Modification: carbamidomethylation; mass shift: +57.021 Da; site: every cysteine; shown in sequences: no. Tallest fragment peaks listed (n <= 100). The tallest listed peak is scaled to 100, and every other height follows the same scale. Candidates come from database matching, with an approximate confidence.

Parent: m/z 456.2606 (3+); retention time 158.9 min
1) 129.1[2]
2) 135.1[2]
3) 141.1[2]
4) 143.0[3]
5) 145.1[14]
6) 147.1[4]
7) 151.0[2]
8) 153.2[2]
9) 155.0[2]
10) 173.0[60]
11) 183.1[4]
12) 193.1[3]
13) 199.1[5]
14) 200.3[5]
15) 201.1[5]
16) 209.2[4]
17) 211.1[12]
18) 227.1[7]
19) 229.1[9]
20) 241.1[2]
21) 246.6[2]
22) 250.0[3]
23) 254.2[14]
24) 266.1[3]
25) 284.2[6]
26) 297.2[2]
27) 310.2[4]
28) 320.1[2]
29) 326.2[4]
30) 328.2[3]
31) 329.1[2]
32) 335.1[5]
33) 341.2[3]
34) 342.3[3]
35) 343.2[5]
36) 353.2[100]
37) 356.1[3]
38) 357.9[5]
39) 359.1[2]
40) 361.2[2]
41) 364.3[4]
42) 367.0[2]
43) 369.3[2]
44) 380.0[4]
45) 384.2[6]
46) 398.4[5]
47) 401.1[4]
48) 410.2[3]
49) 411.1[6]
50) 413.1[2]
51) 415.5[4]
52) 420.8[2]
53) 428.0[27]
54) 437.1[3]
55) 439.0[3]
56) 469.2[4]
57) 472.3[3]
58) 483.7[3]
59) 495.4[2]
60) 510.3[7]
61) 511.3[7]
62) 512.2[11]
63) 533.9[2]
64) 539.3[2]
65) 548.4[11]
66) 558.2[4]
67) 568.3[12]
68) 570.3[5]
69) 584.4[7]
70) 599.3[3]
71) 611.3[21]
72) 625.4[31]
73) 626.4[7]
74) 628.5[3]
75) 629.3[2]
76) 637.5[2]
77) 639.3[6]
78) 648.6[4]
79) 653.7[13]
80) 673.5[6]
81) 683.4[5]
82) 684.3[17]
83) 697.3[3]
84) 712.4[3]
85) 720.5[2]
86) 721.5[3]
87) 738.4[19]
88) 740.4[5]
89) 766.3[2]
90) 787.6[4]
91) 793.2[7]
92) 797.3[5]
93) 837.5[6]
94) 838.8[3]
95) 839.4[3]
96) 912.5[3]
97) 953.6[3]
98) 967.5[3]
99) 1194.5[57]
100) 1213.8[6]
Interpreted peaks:
147.1  y1 +K
284.2  y2 +H
510.3  y4 +LL
625.4  y5 +D
738.4  y6 +L
837.5  y7 +V
483.7  y8++ +E
548.4  y9++ +E
1194.5  y10 +V
173.0  b2 +AT
401.1  b4 +VE
129.1  y1-H2O
254.2  b3-H2O
512.2  b5-H2O
839.4  b8-H2O
145.1  a2
626.4  y5 iso1
Sequence: ATVEEVLDLLHK
How sure: 99%
PTMs: none
Chemical formula: C61H103N15O20
Calculated mass: 1365.7504 Da
Mass error: +7.0 ppm
Intensity explained: 35%
Bonds covered: 9 of 11
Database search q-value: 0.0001
Measured neutral mass: 1365.760 Da
Residues the ladder does not order: A1-T2

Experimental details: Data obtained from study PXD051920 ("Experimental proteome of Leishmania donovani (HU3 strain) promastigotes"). The biological material was derived from Leishmania donovani. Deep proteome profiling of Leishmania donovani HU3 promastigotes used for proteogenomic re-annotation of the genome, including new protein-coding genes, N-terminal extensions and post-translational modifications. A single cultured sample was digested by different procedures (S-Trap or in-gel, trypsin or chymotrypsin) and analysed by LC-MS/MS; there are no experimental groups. The peptides result from digestion with trypsin. What were the spectra measured on? LTQ Orbitrap Velos. Fragment tolerance: 0.5 m/z.